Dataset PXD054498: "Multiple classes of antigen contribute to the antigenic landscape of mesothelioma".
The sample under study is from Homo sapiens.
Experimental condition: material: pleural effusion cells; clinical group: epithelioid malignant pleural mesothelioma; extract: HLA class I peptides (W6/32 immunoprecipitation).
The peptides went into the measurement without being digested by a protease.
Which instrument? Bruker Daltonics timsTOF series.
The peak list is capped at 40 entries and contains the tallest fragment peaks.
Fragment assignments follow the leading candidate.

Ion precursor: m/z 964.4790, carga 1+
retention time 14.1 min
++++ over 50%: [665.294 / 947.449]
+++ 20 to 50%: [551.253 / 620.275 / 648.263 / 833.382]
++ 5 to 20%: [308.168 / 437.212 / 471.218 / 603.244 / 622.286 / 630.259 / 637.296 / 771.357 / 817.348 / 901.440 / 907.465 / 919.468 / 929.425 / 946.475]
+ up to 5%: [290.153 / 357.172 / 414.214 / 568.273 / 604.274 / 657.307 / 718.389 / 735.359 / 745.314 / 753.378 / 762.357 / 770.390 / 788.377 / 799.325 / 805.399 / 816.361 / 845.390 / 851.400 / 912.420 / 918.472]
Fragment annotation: 657.307 (y6), 770.390 (y7), 907.465 (y8), 308.168 (b3), 437.212 (b4), 551.253 (b5), 665.294 (b6), 762.357 (b7), 833.382 (b8), 753.378 (y7-NH3), 648.263 (b6-NH3), 745.314 (b7-NH3), 816.361 (b8-NH3), 637.296 (a6), 805.399 (a8), 946.475 (precursor-H2O), 947.449 (precursor-NH3), 357.172 (internal-LEN), 471.218 (internal-LENN)
Match: GHLENNPAL
Confidence in the match: secure, 99%
Other candidates: none
Chemical formula: C41H65N13O14
Theoretical neutral mass: 963.4774 Da
Error: -5.9 ppm
Bond coverage: 8 of 8
Precursor neutral mass: 963.472 Da